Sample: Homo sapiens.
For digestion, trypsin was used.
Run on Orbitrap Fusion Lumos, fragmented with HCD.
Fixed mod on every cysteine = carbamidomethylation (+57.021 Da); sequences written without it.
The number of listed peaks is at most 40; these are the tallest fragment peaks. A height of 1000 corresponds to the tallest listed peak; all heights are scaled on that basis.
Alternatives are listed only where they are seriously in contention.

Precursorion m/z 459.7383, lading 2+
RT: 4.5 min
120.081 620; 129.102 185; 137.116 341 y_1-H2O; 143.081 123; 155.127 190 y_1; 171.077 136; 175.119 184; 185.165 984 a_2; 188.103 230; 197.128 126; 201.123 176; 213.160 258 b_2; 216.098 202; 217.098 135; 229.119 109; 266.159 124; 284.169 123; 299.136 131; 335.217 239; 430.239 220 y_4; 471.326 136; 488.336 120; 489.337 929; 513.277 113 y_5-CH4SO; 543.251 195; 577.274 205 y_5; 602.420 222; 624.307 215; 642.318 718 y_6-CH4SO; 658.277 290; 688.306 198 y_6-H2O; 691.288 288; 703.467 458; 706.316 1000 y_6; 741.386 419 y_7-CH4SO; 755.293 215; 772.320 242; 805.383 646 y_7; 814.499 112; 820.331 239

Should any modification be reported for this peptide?
Yes. To report: oxidation on M4 and a heavy SILAC label on K8.

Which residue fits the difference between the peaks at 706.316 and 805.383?
Here the gap is 99.067, a match for valine (V) with its residue mass of 99.068.

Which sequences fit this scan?
IVEM(ox)STSK(+8) - 99%